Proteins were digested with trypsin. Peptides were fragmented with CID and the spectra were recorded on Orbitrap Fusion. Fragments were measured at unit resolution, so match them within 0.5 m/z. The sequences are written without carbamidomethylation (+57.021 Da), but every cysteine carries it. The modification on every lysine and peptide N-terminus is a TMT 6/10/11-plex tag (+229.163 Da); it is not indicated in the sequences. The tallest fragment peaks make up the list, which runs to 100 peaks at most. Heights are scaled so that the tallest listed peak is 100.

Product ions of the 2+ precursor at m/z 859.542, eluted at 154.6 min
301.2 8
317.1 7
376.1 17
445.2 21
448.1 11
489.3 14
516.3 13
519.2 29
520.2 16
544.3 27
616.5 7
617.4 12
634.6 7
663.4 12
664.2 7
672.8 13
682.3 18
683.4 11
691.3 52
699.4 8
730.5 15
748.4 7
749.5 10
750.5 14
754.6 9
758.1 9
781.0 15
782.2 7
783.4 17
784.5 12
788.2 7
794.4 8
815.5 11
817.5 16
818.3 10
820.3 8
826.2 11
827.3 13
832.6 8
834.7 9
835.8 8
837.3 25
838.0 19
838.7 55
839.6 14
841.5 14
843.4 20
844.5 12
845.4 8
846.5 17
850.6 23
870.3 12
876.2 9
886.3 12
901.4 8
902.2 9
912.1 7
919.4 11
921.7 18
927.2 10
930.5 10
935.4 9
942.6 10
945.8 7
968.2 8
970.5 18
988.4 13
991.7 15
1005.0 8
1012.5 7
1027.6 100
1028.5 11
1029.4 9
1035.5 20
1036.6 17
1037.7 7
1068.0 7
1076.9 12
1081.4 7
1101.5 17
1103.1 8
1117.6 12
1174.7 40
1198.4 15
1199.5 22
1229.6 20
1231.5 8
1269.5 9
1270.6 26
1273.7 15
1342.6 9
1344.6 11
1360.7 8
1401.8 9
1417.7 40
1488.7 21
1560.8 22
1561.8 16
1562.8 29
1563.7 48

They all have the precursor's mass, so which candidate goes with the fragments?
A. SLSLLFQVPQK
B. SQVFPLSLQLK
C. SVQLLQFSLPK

It is B, SQVFPLSLQLK.

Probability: 90%
Matched peaks:
b1 317.1
y1 376.1
b2 445.2
y2 489.3
a3 516.3
b3 544.3
y3 617.4
a4 663.4
b4 691.3
y4 730.5
y5 817.5
prec-H2O 2+ 850.6
b6 901.4
y6 930.5
b7-H2O 970.5
b7 988.4
y7 1027.6
y7 iso1 1028.5
b8 1101.5
y8 1174.7
b9 1229.6
y9 1273.7
y10 1401.8